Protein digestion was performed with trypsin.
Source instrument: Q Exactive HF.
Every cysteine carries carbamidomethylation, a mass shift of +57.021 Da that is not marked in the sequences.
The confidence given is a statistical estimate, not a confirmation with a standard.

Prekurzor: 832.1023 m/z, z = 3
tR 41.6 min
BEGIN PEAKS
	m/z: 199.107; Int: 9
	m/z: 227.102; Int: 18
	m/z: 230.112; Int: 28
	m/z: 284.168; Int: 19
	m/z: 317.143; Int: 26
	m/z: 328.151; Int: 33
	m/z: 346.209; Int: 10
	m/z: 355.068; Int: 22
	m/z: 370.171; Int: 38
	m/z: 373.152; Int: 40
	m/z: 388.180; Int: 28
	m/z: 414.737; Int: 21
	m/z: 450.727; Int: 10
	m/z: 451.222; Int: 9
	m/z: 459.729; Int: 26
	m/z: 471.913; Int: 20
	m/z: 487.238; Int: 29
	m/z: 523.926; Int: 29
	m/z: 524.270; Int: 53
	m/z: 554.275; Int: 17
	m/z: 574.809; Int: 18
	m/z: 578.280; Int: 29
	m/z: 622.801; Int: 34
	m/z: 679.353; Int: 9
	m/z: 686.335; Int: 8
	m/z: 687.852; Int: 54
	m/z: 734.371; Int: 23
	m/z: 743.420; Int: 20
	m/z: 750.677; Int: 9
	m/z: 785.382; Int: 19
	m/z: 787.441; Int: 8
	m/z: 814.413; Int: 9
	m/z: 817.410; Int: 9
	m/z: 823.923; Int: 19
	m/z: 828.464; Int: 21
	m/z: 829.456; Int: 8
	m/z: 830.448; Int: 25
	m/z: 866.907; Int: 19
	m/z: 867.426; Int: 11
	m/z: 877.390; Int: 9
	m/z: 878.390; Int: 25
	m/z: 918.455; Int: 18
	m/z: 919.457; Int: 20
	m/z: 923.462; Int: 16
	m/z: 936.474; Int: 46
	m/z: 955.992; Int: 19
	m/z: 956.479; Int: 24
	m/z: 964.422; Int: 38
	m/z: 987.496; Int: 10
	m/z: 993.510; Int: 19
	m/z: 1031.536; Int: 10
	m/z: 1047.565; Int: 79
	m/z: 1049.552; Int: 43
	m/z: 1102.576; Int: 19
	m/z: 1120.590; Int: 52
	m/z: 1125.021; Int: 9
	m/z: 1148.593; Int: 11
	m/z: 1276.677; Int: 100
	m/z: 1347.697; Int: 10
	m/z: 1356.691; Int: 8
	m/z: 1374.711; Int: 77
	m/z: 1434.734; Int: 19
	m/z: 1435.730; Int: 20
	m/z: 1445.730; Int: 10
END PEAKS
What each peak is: y2 284.168, y6 787.441, y8 1047.565, y9 1148.593, y9^2 574.809, y11 1374.711, y11^2 687.852, y12 1445.730, y14^2 830.448, b6 734.371, b8 936.474, b9 1049.552, b10 1120.590, y11-18 1356.691, y11-17^2 679.353, b7-18 817.410, b8-18 918.455, b8-17 919.457, b8-18^2 459.729, b9-18 1031.536, b10-18 1102.576, int PET 328.151
Possible identities:
- KAEEYLTTIAPETPYVKFEHK, probability 90%
Molecular formula: C116H176N26O35 | Theoretical neutral mass: 2493.2791 Da | Share of listed intensity explained: 40% | Backbone bonds with an ion: 9 of 20 | Observed mass: 2493.285 Da